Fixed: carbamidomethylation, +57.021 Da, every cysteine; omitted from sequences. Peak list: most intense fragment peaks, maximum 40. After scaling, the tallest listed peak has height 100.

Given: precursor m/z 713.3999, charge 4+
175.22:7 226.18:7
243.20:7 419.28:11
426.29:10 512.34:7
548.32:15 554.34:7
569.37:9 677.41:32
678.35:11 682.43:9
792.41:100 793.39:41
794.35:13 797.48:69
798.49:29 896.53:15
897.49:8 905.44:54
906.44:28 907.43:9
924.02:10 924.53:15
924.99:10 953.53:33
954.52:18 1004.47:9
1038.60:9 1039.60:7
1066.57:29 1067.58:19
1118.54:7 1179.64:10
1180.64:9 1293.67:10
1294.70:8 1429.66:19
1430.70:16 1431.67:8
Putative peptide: LRLEGIDVGLINKPTLNVIDEEMLR, probability 99%
Molecular formula: C125H216N34O39S | Calculated mass: 2849.5685 Da | Share of listed intensity explained: 88% | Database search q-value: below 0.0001 | From protein: Transketolase-like (Tery_0721, Q118C1) | Position in protein: 539-563 | Neutral mass: 2849.570 Da | Order not fixed by the main ion series: L1-E4, P14-L16, M23-L24
Interpreted peaks: 175.22 (y1); 419.28 (y3); 512.34 (b4); 548.32 (y4); 569.37 (b5); 677.41 (y5); 678.35 (y5 M+1); 682.43 (b6); 792.41 (y6); 793.39 (y6 M+1); 797.48 (b7); 798.49 (b7 M+1); 896.53 (b8); 897.49 (b8 M+1); 905.44 (y7); 906.44 (y7 M+1); 924.53 (b17(2+)); 953.53 (b9); 954.52 (b9 M+1); 1004.47 (y8); 1038.60 (a10); 1066.57 (b10); 1067.58 (b10 M+1); 1118.54 (y9); 1179.64 (b11); 1180.64 (b11 M+1); 1293.67 (b12); 1294.70 (b12 M+1); 1429.66 (y12); 1430.70 (y12 M+1)

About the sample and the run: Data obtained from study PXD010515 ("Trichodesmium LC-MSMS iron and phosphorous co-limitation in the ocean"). Source organism: Trichodesmium erythraeum IMS101. Conditions of this sample: strain: IMS101. Cleaved with trypsin. The data come from Orbitrap Fusion. Fragment m/z values are accurate only to about 0.5.